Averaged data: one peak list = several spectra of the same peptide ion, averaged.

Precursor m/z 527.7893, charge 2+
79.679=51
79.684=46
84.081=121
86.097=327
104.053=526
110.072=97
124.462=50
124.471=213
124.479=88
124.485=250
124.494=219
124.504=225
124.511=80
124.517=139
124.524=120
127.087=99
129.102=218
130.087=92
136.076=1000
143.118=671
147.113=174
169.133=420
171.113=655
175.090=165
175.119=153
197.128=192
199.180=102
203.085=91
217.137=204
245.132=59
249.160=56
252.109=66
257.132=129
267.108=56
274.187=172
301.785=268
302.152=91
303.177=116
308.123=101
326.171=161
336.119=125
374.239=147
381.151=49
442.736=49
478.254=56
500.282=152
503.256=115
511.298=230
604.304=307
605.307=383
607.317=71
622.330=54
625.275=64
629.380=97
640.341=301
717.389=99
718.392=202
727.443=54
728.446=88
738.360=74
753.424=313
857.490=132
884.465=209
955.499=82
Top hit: VAMLEHNLK - 99%
Mods: none
Theoretical neutral mass: 1053.5641 Da
Explained intensity: 39%
Backbone bonds with an ion: 7 of 8
Protein match: Fumarate hydratase class II (fumC, P05042)
Order taken from the database: N7-L8
Annotation: imm. K-NH3 = 84.081, imm. L/I = 86.097, imm. M = 104.053, imm. H = 110.072, y_1-H2O = 129.102, y_1-NH3 = 130.087, a_2 = 143.118, y_1 = 147.113, b_2 = 171.113, b_3 = 302.152, y_3 = 374.239, int EHN = 381.151, y_7++ = 442.736, y_8++ = 478.254, y_4 = 511.298, y_5-H2O = 622.330, y_5 = 640.341, y_6 = 753.424, y_7 = 884.465, y_8 = 955.499

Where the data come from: The biological source of the sample is Escherichia coli. How were the ions fragmented? By HCD.